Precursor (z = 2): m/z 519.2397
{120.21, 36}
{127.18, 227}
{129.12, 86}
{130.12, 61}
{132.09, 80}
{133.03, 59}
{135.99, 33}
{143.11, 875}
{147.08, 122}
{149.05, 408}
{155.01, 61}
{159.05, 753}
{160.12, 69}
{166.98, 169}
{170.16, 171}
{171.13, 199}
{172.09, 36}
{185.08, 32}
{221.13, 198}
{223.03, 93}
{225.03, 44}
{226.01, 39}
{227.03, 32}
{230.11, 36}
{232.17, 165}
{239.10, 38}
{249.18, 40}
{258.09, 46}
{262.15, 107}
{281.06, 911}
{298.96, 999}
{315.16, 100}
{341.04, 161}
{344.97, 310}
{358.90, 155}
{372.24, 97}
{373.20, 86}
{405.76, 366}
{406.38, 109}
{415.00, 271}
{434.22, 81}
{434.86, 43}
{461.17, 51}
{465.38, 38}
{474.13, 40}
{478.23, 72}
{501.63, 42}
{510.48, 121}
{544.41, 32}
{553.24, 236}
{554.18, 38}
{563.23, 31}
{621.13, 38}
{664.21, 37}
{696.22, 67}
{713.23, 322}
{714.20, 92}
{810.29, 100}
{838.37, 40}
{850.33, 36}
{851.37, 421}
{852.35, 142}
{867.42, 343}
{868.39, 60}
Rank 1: GIGPC(+57.02)YQDK (99%)
Molecular formula: C44H68N12O15S | Calculated mass: 1036.4648 Da | Share of listed intensity explained: 32% | Backbone bonds with an ion: 6 of 8 | Protein: Adenylosuccinate synthetase (purA, A0QQH7) | Species: Mycolicibacterium smegmatis | Neutral mass: 1036.465 Da | Order not fixed by the main ion series: G1-I2, Y6-Q7
Explained peaks:
m/z 129.12: y1-H2O
m/z 135.99: Imm-Y
m/z 143.11: a2
m/z 147.08: y1
m/z 171.13: b2
m/z 262.15: y2
m/z 372.24: y3-H2O
m/z 405.76: y6^2+
m/z 434.22: y7^2+
m/z 510.48: parent-H2O^2+
m/z 553.24: y4
m/z 554.18: y4 iso1
m/z 696.22: y5-NH3
m/z 713.23: y5
m/z 714.20: y5 iso1
m/z 810.29: y6
m/z 850.33: y7-NH3
m/z 867.42: y7
m/z 868.39: y7 iso1

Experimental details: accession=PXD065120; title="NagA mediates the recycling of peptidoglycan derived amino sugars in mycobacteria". The sample was obtained from Mycolicibacterium smegmatis. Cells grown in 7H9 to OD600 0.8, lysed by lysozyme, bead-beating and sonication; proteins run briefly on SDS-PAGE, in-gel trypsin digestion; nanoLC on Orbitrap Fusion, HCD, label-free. Sample details: material: whole cells; medium: Middlebrook 7H9; time: mid-exponential phase (OD600 0.8); genotype: nagA deletion mutant. The protein sample was treated with trypsin for digestion. Spectra were acquired on Orbitrap Fusion. Fragment m/z values are accurate only to about 0.5.